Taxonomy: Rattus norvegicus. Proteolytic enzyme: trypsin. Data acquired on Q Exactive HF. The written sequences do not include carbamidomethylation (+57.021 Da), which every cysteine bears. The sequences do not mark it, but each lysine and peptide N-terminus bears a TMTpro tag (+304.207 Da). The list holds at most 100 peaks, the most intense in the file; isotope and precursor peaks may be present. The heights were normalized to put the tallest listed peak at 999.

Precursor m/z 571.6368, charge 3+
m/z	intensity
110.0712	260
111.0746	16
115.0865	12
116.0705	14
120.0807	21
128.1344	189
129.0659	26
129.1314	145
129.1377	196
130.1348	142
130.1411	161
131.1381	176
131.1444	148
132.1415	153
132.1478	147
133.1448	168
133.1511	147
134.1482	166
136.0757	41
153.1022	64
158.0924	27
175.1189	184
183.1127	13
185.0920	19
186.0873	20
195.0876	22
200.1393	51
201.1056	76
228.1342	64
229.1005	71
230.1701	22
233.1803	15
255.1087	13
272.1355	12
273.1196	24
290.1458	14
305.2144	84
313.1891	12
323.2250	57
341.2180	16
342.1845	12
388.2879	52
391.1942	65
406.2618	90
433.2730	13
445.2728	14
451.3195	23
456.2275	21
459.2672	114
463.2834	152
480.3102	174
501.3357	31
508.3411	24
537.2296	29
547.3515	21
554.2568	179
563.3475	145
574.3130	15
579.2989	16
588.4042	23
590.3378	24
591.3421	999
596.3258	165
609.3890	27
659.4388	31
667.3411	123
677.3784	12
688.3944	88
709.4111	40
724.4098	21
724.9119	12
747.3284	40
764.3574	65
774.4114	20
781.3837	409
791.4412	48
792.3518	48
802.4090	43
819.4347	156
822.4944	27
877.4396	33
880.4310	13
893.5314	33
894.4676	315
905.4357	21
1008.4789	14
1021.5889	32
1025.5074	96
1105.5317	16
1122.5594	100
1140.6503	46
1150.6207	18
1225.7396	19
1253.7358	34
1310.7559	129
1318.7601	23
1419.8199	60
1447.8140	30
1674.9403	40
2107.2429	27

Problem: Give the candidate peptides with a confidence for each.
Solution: TGQPMINLYTDR (confidence 99%)

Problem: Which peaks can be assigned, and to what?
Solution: 128.13 [reporter ion], 129.13 [reporter ion], 129.14 [reporter ion], 130.13 [reporter ion], 130.14 [reporter ion], 131.14 [reporter ion], 131.14 [reporter ion], 132.14 [reporter ion], 132.15 [reporter ion], 133.14 [reporter ion], 133.15 [reporter ion], 134.15 [reporter ion], 136.08 [Y immonium], 158.09 [y1-NH3], 175.12 [y1], 186.09 [internal-GQ], 200.14 [internal-IN-CO], 201.11 [internal-PM-CO], 228.13 [internal-IN], 229.10 [internal-PM], 272.14 [y2-H2O], 273.12 [y2-NH3], 290.15 [y2], 305.21 [whole tag], 341.22 [internal-INL], 342.18 [internal-PMI], 391.19 [y3], 406.26 [b1], 445.27 [b2-H2O], 456.23 [internal-PMIN], 463.28 [b2], 537.23 [y4-NH3], 554.26 [y4], 563.35 [a3], 574.31 [b3-NH3], 591.34 [b3], 667.34 [y5], 688.39 [b4], 764.36 [y6-NH3], 781.38 [y6], 791.44 [a5], 802.41 [b5-NH3], 819.43 [b5], 877.44 [y7-NH3], 894.47 [y7], 1008.48 [y8-NH3], 1025.51 [y8], 1105.53 [y9-NH3], 1122.56 [y9]

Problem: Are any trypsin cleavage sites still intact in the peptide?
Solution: No missed sites.

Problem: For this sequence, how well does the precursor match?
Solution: Error -0.1 ppm vs. calculated m/z 571.6369.

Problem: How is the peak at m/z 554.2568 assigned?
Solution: m/z 554.2568, ion y4, the last 4 residues (YTDR), charge 1+.